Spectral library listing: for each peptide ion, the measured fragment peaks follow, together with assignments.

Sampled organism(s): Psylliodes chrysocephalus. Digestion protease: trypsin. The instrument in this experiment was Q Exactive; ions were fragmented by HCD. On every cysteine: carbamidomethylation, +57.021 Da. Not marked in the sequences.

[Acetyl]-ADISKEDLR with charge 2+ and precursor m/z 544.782
86.0970: 1.000 = immonium L/I
288.2029: 0.615 = y(2)
120.0810: 0.534
203.1213: 0.512
129.1023: 0.417
747.4000: 0.405 = y(6)
110.0716: 0.382
301.1870: 0.347
147.1127: 0.323
215.1390: 0.320
136.0757: 0.305
231.1161: 0.270
155.1177: 0.246
858.4825: 0.238
417.1982: 0.228
462.7328: 0.224
199.1805: 0.222
745.3999: 0.221
262.1185: 0.181
201.1233: 0.179
847.3926: 0.170
755.3969: 0.157
197.1283: 0.154
84.0814: 0.145 = immonium K-NH3
175.1190: 0.138 = y(1)
429.7450: 0.138
801.3618: 0.137 = b(7)
209.1040: 0.128
647.3171: 0.121
130.0863: 0.116
862.4418: 0.115
310.1767: 0.114
572.3403: 0.112
532.2816: 0.108
333.1933: 0.106
488.2586: 0.102 = y(8)++
660.3712: 0.101 = y(5)
826.4344: 0.099
229.0817: 0.099 = b(2)
685.4269: 0.096
342.1664: 0.095 = b(3)
314.1700: 0.089 = a(3)
226.1182: 0.086
251.1497: 0.085
225.1234: 0.085
374.2037: 0.084 = y(6)++
193.0972: 0.084
227.1759: 0.082
536.2861: 0.081
173.0918: 0.080
555.2750: 0.080
102.0555: 0.079 = immonium E
473.7414: 0.077
284.1675: 0.073
776.3589: 0.073
244.1652: 0.072
217.1375: 0.072
84.0451: 0.070 = immonium E-H2O
535.7740: 0.070 = parent-H2O++
101.0713: 0.065
204.1371: 0.065
495.2666: 0.064
827.4173: 0.064
216.1340: 0.063
Conf.: 99%

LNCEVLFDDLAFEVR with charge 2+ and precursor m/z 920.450
1224.6251: 1.000 = y(10)
1111.5414: 0.915 = y(9)
964.4751: 0.466 = y(8)
1323.6968: 0.388 = y(11)
389.1483: 0.310 = internal-CEV
290.0804: 0.284 = internal-CE
228.1346: 0.258 = b(2)
517.2068: 0.255 = b(4)
734.4203: 0.237 = y(6)
849.4481: 0.229 = y(7)
274.1875: 0.224 = y(2)
388.1647: 0.219 = b(3)
175.1191: 0.207 = y(1)
621.3350: 0.195 = y(5)
503.1911: 0.180 = internal-NCEV
1452.7311: 0.179 = y(12)
404.1224: 0.164 = internal-NCE
242.1499: 0.150
550.2995: 0.141 = y(4)
616.2706: 0.141 = b(5)
169.1335: 0.138
129.1023: 0.136
426.1986: 0.127
136.0760: 0.120
133.0432: 0.120 = immonium C(cam)
147.1132: 0.117
275.0806: 0.115 = internal-NC
197.1284: 0.114
409.1705: 0.111
373.1856: 0.110
1001.5294: 0.106
403.2300: 0.105 = y(3)
1612.7451: 0.104
558.2020: 0.103
297.1546: 0.101
159.0917: 0.100
599.2433: 0.095 = b(5)-NH3
169.0976: 0.094
282.1822: 0.092
887.9407: 0.091
588.2832: 0.090 = a(5)
1048.5684: 0.089
262.0861: 0.086 = internal-CE-CO
961.5405: 0.086
500.1797: 0.083 = b(4)-NH3
989.4820: 0.083
944.4962: 0.083
183.1125: 0.081
213.1599: 0.075 = internal-VL
629.2395: 0.074
1218.6560: 0.072
1290.6166: 0.070
1001.0198: 0.069
284.1974: 0.069
268.1655: 0.069
201.1236: 0.068
669.8163: 0.067
486.1677: 0.065
361.1541: 0.062
571.2563: 0.062
171.1129: 0.062
927.4838: 0.061
926.4977: 0.060
211.1073: 0.060 = b(2)-NH3
Conf.: 99%

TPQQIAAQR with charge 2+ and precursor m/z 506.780
129.1021: 1.000
456.2573: 0.720 = y(8)++
445.2499: 0.489 = y(4)
136.0752: 0.480
686.3887: 0.465 = y(6)
558.3322: 0.406 = y(5)
175.1191: 0.354 = y(1)
169.1342: 0.304
398.7249: 0.301
110.0719: 0.290
613.7576: 0.262
226.1198: 0.249
84.0817: 0.172
86.0967: 0.155 = immonium L/I
171.1128: 0.154 = a(2)
197.1285: 0.148
101.0714: 0.147 = immonium Q
305.1155: 0.144
222.0385: 0.138
814.4554: 0.125 = y(7)
817.4758: 0.111
199.1075: 0.110 = b(2)
84.0450: 0.109 = immonium Q-NH3
230.1131: 0.104
102.0554: 0.102
215.1384: 0.101
677.8013: 0.099
374.2130: 0.099 = y(3)
447.7383: 0.099 = y(8)-NH3++
218.1475: 0.091
455.2244: 0.090 = b(4)
235.1100: 0.090
150.7461: 0.086
491.5508: 0.086
492.4099: 0.081
75.0040: 0.076
345.1619: 0.076
232.0233: 0.076
413.1355: 0.075
72.0814: 0.074
95.6693: 0.068
107.5083: 0.065
73.0517: 0.064
74.1251: 0.063
Conf.: 99%

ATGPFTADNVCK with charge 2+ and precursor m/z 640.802
807.3663: 1.000 = y(7)
526.2471: 0.853 = y(9)++
706.3176: 0.718 = y(6)
155.0814: 0.637 = b(2)-H2O
307.1432: 0.533 = y(2)
954.4346: 0.473 = y(8)
127.0866: 0.384
147.1127: 0.339 = y(1)
554.7581: 0.329 = y(10)++
635.2819: 0.306 = y(5)
1108.5112: 0.303 = y(10)
217.1337: 0.292 = internal-PF-CO
517.2427: 0.292 = y(9)-H2O++
145.0970: 0.279 = a(2)
212.1027: 0.278 = b(3)-H2O
173.0920: 0.261 = b(2)
520.2549: 0.217 = y(4)
545.7531: 0.209 = y(10)-H2O++
129.1024: 0.197 = y(1)-H2O
302.1497: 0.194 = internal-GPF
1051.4851: 0.193 = y(9)
245.1284: 0.180 = internal-PF
120.0810: 0.146 = immonium F
130.0865: 0.124 = y(1)-NH3
100.0762: 0.104
385.1862: 0.101
403.1963: 0.099 = internal-TGPF
367.1762: 0.099
592.2605: 0.095
375.2016: 0.093
251.1495: 0.085
381.2479: 0.084
207.1125: 0.083
274.1542: 0.081
346.1771: 0.080 = internal-PFT
406.2129: 0.077 = y(3)
136.0762: 0.076
584.3026: 0.075
631.7919: 0.074 = parent-H2O++
456.2237: 0.066 = b(5)-H2O
353.2535: 0.063
474.2350: 0.061 = b(5)
873.4262: 0.060
240.0975: 0.059
605.2820: 0.058 = y(11)++
894.4092: 0.056
596.2783: 0.056 = y(11)-H2O++
1037.4618: 0.056
494.3336: 0.054
936.4229: 0.054 = y(8)-H2O
854.3671: 0.053
496.2195: 0.053
966.4321: 0.053
588.2606: 0.052
220.1073: 0.050
532.2441: 0.049 = internal-PFTAD
248.1024: 0.049
468.7131: 0.049 = y(8)-H2O++
395.1722: 0.049
557.2685: 0.048 = b(6)-H2O
804.3772: 0.048
133.0428: 0.045 = immonium C(cam)
446.2412: 0.044 = a(5)
395.2636: 0.044
Conf.: 99%